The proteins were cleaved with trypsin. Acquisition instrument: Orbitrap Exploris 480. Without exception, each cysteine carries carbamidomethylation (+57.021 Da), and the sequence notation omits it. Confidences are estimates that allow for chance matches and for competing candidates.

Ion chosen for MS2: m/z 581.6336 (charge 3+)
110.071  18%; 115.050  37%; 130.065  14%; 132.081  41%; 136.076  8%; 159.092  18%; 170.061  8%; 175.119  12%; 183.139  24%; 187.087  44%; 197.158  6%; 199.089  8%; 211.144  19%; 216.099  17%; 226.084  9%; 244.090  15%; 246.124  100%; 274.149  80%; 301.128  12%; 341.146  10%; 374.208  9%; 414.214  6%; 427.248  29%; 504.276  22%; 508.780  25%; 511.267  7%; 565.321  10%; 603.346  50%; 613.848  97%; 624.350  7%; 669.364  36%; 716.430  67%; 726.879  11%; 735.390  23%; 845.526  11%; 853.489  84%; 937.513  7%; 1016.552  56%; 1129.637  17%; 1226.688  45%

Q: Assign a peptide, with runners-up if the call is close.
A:
1. SWNEPLYHLVTEVR: very strong, 98%

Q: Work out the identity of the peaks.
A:
110.071	imm(H)
136.076	imm(Y)
159.092	imm(W)
175.119	y1+
211.144	internal-PL
246.124	a2+
301.128	internal-WN
341.146	internal-NEP
374.208	internal-PLY
414.214	internal-LYH
427.248	y7++
504.276	y4+
508.780	y8++
511.267	internal-PLYH
565.321	y9++
603.346	y5+
613.848	y10++
624.350	internal-PLYHL
669.364	y11-H2O++
716.430	y6+
726.879	y12-NH3++
735.390	y12++
853.489	y7+
1016.552	y8+
1129.637	y9+
1226.688	y10+

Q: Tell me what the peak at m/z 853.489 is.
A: The identity of the m/z 853.489 peak is y7+: the last 7 residues (HLVTEVR), charge 1+.

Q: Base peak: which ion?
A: The peak at m/z 246.124 belongs to a2+, i.e. the first 2 residues (SW), charge 1+, minus CO.